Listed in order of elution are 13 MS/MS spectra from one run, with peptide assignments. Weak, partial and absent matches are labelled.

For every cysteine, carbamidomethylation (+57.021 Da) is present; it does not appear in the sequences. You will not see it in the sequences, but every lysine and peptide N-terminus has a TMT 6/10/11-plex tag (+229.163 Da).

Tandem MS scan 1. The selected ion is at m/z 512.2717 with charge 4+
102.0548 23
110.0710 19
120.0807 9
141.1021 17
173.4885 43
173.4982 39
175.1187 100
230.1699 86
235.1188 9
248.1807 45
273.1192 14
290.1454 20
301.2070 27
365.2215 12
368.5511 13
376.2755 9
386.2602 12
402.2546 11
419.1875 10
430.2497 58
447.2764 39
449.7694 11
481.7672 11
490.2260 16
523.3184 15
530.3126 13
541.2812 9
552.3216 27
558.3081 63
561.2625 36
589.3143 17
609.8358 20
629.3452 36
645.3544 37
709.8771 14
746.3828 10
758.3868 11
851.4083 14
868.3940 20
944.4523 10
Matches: no peptide assigned
Measured neutral mass: 2045.058 Da

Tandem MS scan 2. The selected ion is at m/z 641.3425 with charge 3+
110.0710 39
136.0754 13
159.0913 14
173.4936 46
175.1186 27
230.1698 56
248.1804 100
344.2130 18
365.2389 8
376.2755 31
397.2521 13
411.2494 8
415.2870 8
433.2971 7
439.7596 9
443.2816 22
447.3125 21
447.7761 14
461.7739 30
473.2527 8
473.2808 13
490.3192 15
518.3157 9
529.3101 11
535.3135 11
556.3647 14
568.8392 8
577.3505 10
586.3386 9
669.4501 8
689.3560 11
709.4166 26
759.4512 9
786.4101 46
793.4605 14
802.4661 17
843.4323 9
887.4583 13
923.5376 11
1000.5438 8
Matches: unknown
Measured neutral mass: 1921.006 Da

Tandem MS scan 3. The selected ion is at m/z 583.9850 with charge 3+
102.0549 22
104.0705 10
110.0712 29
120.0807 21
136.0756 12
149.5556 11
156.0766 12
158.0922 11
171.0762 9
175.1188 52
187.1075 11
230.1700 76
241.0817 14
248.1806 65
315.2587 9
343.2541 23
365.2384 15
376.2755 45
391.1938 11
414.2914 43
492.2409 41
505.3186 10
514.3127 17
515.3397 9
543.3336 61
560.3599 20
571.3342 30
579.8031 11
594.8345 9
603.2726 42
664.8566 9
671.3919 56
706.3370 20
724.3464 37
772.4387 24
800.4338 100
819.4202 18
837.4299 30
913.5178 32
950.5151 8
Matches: no confident match
Measured neutral mass: 1748.933 Da

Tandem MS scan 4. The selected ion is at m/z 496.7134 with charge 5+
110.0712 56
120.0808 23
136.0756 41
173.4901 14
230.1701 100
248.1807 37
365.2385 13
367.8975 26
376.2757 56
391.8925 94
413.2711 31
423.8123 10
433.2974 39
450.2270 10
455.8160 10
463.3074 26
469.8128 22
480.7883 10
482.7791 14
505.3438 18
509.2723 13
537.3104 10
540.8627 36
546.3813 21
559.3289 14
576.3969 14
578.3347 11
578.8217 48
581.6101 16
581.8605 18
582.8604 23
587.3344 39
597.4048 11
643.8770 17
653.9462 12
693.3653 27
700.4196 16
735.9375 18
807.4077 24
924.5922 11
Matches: {"AGIYLKRGM[Oxidation]GVLGLLSK": "35%", "VPAILYYIKRNLNSK": "10%"}
More than one sequence is compatible with the scan.
Measured neutral mass: 2478.531 Da
Annotated peaks for the first candidate:
136.08 → immonium Y
230.17 → cleaved tag
365.24 → y_5-NH3++
376.28 → y_1+
463.31 → y_2+
576.40 → y_3+
581.86 → y_9++

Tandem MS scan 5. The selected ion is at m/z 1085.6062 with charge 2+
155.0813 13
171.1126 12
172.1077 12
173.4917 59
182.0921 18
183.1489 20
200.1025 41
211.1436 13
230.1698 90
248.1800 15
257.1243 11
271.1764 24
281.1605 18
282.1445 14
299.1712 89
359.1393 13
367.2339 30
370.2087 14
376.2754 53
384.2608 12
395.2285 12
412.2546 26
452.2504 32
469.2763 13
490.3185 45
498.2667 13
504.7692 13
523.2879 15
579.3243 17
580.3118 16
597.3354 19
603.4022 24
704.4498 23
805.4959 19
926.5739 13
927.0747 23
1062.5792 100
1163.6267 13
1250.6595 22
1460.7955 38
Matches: none found
Measured neutral mass: 2169.198 Da

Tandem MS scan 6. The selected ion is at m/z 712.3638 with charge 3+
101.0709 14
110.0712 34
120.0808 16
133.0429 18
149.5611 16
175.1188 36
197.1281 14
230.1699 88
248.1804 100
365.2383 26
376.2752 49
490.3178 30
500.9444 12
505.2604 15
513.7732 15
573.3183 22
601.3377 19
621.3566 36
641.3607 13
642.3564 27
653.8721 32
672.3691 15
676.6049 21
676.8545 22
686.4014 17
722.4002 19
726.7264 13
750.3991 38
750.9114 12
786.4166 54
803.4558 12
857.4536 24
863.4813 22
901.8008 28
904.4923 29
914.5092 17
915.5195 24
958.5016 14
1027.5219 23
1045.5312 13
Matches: unidentified
Measured neutral mass: 2134.070 Da
A peptide near this m/z would explain some peaks: LEEAGGATSVQIEMNK, charge 3, m/z 712.38; its peaks: y_1+ 376.28, y_2+ 490.32, b_3+ 601.34, y_3+ 621.36, y_4+ 750.40, b_6+ 786.42, b_7+ 857.45, y_5+ 863.48, b_8+ 958.50, b_9+ 1045.53

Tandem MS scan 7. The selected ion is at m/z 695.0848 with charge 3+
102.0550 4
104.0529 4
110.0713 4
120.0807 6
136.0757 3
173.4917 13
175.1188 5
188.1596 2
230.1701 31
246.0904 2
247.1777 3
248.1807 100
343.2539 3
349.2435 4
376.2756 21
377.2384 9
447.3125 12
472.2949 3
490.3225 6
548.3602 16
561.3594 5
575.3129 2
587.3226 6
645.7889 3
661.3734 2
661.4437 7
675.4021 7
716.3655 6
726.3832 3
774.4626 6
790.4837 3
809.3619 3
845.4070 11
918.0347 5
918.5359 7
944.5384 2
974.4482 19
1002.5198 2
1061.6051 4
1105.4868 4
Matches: unassigned
Measured neutral mass: 2082.233 Da
A peptide near this m/z would explain some peaks: LEDEEEMNAELTAK, charge 3, m/z 694.02; its peaks: y_1+ 376.28, y_2+ 447.31, b_2+ 472.29, y_3+ 548.36, b_3+ 587.32, y_4+ 661.44, b_4+ 716.37, y_5+ 790.48, b_5+ 845.41, b_6+ 974.45, b_7+ 1105.49

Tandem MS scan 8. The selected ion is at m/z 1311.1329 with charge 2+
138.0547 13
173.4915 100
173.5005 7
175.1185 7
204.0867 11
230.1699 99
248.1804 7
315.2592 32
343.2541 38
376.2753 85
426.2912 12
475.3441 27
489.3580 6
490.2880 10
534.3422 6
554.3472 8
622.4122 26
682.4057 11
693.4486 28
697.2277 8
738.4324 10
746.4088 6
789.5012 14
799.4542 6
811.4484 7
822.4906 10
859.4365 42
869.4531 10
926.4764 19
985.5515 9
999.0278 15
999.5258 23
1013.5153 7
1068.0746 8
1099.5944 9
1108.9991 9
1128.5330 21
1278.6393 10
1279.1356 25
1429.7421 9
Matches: no confident match
Measured neutral mass: 2620.251 Da

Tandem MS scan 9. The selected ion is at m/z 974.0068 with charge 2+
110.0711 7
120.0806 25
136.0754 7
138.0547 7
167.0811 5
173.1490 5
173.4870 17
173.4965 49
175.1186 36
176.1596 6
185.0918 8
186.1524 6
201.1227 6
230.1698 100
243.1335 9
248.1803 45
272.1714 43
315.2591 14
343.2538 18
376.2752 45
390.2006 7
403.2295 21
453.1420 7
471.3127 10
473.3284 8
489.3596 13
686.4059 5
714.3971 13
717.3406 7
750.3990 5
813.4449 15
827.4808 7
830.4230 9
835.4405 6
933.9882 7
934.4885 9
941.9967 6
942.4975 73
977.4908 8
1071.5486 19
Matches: no reliable match
Measured neutral mass: 1945.999 Da

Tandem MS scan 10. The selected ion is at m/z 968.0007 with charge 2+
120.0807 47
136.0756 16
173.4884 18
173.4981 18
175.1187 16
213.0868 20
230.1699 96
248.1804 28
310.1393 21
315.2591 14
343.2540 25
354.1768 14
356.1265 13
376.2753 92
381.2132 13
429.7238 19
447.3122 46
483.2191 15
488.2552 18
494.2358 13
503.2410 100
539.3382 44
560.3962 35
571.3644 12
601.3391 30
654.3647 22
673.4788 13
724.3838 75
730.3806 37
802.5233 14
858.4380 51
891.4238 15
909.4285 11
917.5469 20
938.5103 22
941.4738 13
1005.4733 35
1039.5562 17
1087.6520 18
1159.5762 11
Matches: unassigned
Measured neutral mass: 1933.987 Da

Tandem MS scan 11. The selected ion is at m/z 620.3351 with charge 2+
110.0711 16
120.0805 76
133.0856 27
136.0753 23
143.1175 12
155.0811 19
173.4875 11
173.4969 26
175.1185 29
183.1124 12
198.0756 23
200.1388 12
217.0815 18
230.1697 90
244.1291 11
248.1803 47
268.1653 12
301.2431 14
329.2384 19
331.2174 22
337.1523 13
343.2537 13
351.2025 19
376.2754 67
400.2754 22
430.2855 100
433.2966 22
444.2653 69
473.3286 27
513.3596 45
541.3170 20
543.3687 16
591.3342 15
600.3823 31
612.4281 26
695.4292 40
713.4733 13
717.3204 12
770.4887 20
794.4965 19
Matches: not identified
Measured neutral mass: 1238.656 Da

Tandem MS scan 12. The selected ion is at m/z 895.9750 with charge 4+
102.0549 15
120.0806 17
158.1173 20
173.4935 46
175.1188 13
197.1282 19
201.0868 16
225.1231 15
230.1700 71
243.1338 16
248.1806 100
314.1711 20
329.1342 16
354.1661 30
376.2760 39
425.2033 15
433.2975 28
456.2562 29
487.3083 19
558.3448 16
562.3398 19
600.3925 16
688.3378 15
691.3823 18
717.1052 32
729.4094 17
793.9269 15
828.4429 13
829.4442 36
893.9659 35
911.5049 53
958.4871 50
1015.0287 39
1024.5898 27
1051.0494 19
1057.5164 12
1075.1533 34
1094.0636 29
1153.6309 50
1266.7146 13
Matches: unknown
Measured neutral mass: 3579.871 Da

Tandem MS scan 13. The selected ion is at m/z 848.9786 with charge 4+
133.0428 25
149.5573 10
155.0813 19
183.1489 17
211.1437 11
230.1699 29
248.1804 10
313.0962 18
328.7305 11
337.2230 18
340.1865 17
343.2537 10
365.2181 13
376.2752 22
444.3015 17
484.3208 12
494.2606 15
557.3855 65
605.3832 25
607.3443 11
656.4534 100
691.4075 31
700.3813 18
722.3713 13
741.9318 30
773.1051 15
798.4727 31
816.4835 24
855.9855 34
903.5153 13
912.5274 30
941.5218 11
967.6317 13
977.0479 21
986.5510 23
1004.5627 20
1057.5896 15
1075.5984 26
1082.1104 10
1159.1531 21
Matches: no confident match
Measured neutral mass: 3391.885 Da
A peptide near this m/z would explain some peaks: LTLVCSTAPGPLELDLTGDLESFKK, charge 4, m/z 848.73; its peaks: y_1+ 376.28, b_2+ 444.30, b_3+ 557.39, b_4+ 656.45, b_5+ 816.48, b_6+ 903.52, y_4+ 967.63, b_7+ 1004.56, b_8+ 1075.60

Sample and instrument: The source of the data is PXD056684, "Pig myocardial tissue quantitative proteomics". Organism: Sus scrofa domesticus. Sample conditions: strain: Large White; material: myocardial tissue. The protease used was trypsin. The spectra come from Orbitrap Fusion, and fragmentation was by HCD.